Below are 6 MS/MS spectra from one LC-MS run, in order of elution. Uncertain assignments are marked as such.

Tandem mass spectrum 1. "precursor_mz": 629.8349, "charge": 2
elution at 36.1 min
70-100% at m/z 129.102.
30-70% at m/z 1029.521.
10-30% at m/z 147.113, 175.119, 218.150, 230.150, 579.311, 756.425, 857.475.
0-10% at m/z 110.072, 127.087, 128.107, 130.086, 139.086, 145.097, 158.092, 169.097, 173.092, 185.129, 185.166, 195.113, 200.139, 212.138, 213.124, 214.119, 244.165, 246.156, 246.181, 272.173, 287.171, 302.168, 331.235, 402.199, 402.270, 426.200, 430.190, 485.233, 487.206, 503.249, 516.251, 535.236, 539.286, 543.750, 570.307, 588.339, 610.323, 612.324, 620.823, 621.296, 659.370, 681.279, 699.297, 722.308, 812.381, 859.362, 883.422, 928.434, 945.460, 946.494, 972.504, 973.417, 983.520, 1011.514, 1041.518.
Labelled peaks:
  129.102 y1-H2O
  1029.521 y11
  756.425 y8
  230.150 b2
  579.311 y12++
  147.113 y1
  218.150 y2
  857.475 y9
  130.086 y1-NH3
  620.823 precursor-H2O++
  402.199 b4
  212.138 b2-H2O
  972.504 y10
  503.249 b5
  426.200 PAS(+27.99)AA internal
  928.434 b10
  185.129 AL internal
  331.235 y3
  1011.514 y11-H2O
  539.286 PAS(+27.99)AAL internal
  213.124 b2-NH3
  485.233 b5-H2O
  402.270 y4
  200.139 y2-H2O
  659.370 y7
  570.307 y12-H2O++
  588.339 y6
  1041.518 b11
  169.097 PA internal
  287.171 b3
Peptide candidates:
1) TKGDTPAS(+27.99)AALAK (fairly high, 85%)
Share of listed intensity explained: 74%
Bonds covered: 11 of 12
From protein: MICOS complex subunit MIC60 (Immt, E9Q800)

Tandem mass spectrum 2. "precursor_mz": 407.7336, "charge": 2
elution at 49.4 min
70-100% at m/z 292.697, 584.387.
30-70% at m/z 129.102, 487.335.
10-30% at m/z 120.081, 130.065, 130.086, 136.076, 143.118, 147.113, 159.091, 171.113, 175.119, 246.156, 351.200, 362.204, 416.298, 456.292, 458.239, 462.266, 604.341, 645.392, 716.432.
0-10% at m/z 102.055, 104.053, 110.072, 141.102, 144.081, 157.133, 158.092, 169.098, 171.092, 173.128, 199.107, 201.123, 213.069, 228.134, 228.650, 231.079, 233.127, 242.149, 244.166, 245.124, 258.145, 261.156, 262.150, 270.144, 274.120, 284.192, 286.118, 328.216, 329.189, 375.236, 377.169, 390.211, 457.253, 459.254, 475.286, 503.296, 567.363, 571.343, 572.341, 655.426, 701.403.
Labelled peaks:
  292.697 y5++
  584.387 y5
  129.102 y1-H2O
  487.335 y4
  147.113 y1
  130.086 y1-NH3
  416.298 y3
  213.069 b2-H2O
  231.079 b2
  328.216 y6++
  104.053 imm. M
  567.363 y5-NH3
  655.426 y6
Peptide candidates:
1) (+27.99)-MAPALRK (fairly high, 85%)
Share of listed intensity explained: 41%
Bonds covered: 5 of 6
From protein: NADH dehydrogenase [ubiquinone] iron-sulfur protein 7, mitochondrial (Ndufs7, Q9DC70)

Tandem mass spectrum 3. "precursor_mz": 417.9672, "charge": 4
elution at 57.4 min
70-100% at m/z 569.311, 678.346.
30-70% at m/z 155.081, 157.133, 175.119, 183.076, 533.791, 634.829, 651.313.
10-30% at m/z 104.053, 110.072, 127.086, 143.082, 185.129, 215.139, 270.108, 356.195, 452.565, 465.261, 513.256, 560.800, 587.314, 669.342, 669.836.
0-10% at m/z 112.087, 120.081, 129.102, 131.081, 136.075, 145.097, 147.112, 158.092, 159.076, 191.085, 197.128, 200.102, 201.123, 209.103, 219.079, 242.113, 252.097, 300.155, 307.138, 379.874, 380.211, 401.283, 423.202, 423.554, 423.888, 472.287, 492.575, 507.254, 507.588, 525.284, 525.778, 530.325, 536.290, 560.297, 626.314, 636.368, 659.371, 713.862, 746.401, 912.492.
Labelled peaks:
  569.311 y9++
  678.346 y11++
  533.791 y8++
  634.829 y10++
  175.119 y1
  465.261 y7++
  104.053 imm. M
  110.072 imm. H
  669.836 y11-NH3++
  452.565 y11+++
  215.139 a2
  356.195 y8+++
  669.342 y11-H2O++
  560.800 y9-NH3++
  191.085 SM-CO internal
  401.283 y3
  380.211 y9+++ M+1
  423.888 y10+++ M+1
  379.874 y9+++
  209.103 AH internal
  912.492 y7-NH3
  423.554 y10+++
  713.862 y12++
  159.076 AS internal
  530.325 y4
  131.081 AS-CO internal
  626.314 y10-NH3++
  219.079 SM internal
  112.087 imm. R-NH3
  659.371 y5
  158.092 y1-NH3
Peptide candidates:
1) (+27.99)-ITASMAHNREELLR (very low, 25%)
2) ITAS(+27.99)MAHNREELLR (very low, 20%)
3) IT(+27.99)ASMAHNREELLR (very low, 15%)
The peaks do not settle the modification site.

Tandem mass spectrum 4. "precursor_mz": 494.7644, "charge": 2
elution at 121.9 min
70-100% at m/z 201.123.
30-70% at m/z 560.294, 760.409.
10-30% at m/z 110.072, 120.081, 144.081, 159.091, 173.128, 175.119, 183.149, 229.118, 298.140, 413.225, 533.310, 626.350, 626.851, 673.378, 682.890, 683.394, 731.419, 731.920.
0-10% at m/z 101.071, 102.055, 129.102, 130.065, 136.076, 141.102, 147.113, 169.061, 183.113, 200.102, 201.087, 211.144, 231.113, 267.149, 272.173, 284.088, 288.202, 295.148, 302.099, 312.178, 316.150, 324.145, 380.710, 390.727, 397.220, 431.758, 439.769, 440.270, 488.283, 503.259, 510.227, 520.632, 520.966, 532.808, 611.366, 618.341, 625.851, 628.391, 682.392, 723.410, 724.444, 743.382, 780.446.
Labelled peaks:
  201.123 a2
  760.409 y6
  560.294 y4
  120.081 imm. F
  229.118 b2
  673.378 y5
  175.119 y1
  413.225 y3
  298.140 b3-H2O
  110.072 imm. H
  316.150 b3
  312.178 y2
  380.710 y6++
  295.148 y2-NH3
  743.382 y6-NH3
Peptide candidates:
1) DLSLFTHR (high, 99%)
Share of listed intensity explained: 48%
Bonds covered: 6 of 7
From protein: Monocarboxylate transporter 1 (Slc16a1, P53986)
Specificity: one end was not made by the enzyme

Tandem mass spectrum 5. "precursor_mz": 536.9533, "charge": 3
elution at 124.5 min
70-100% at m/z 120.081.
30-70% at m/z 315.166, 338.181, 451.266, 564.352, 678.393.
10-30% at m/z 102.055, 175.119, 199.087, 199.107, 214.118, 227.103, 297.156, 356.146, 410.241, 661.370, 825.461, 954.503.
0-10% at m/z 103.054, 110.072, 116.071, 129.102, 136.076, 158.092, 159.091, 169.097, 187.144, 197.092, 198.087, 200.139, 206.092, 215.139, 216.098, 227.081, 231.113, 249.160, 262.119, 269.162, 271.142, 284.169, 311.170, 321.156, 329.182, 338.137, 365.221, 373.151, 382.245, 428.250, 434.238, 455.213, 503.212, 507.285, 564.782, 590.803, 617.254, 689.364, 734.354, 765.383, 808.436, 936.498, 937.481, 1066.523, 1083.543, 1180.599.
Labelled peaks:
  120.081 imm. F
  451.266 y3
  678.393 y5
  338.181 y2
  564.352 y4
  315.166 b3
  297.156 b3-H2O
  175.119 y1
  356.146 PEE internal
  227.103 PE internal
  214.118 b2
  102.055 imm. E
  825.461 y6
  410.241 b4-H2O
  199.107 PE-CO internal
  954.503 y7
  661.370 y5-NH3
  1180.599 y9
  321.156 y2-NH3
  262.119 FN internal
  937.481 y7-NH3
  187.144 TL-CO internal
  1083.543 y8
  617.254 PEEFN internal
  136.076 imm. Y
  216.098 NT internal
  197.092 b2-NH3
  428.250 b4
  590.803 y9++
  311.170 NTL-H2O internal
  808.436 y6-NH3
  198.087 NT-H2O internal
  215.139 TL internal
  1066.523 y8-NH3
  158.092 y1-NH3
  503.212 PEEF internal
  434.238 y3-NH3
  936.498 y7-H2O
  329.182 NTL internal
  765.383 b7-H2O
Peptide candidates:
1) VNTLPEEFNLLYR at M+1 (high, 99%)
Share of listed intensity explained: 86%
Bonds covered: 11 of 12
From protein: Popeye domain-containing protein 2 (Popdc2, Q9ES82)

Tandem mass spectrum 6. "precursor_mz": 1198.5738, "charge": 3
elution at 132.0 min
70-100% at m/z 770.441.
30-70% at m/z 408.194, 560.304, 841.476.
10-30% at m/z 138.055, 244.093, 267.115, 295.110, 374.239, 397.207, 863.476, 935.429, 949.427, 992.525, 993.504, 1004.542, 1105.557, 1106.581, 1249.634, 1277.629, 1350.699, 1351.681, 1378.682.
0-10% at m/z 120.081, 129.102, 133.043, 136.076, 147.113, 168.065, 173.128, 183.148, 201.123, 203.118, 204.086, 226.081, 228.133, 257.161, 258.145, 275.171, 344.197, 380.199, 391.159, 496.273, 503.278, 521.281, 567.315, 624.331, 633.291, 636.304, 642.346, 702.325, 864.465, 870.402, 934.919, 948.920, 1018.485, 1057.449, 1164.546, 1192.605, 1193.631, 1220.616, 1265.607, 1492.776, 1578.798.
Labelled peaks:
  770.441 y7
  408.194 b3
  841.476 y8
  560.304 y5
  1378.682 y13
  295.110 b2
  1277.629 y12
  267.115 a2
  1004.542 y9
  374.239 y3
  935.429 b16++ M+1
  863.476 b7
  244.093 NE internal
  397.207 PIGE internal
  934.919 b16++
  129.102 y1-H2O
  258.145 y2-NH3
  496.273 PIGEV internal
  228.133 LN internal
  1578.798 y15
  147.113 y1
  275.171 y2
  624.331 PIGEVQ internal
  636.304 b5
  1164.546 b10
  380.199 a3
  120.081 imm. F
  173.128 SL-CO internal
  1220.616 y11
  870.402 b15++
  521.281 b4
  133.043 imm. C(cam)
  257.161 y2-H2O
  344.197 b3-CH4SO
  1265.607 b11
  226.081 NE-H2O internal
  391.159 NEF internal
  201.123 SL internal
  136.076 imm. Y
  503.278 y4
Peptide candidates:
1) M(+15.99)FILDKVEGDTC(+57.02)SLNEFSITGS(+27.99)TYAPIGEVQK (low, 45%)
2) M(+15.99)FILDKVEGDTC(+57.02)SLNEFSITGST(+27.99)YAPIGEVQK (very low, 25%)
3) M(+15.99)FILDKVEGDTC(+57.02)SLNEFSIT(+27.99)GSTYAPIGEVQK (very low, 10%)
4) M(+15.99)FILDKVEGDTC(+57.02)SLNEFS(+27.99)ITGSTYAPIGEVQK (very low, 5%)
The peaks do not settle the modification site.
From protein: Sarcoplasmic/endoplasmic reticulum calcium ATPase 2 (Atp2a2, O55143)

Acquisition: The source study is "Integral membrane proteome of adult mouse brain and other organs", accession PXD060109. Source organism: Mus musculus. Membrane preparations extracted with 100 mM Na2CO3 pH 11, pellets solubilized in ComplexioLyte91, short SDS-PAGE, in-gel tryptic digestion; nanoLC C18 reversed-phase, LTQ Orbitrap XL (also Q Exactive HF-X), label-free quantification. Recorded for this sample: genotype: wild type; material: heart; extract: integral membrane fraction (carbonate-extracted); time: adult. For digestion, trypsin was used.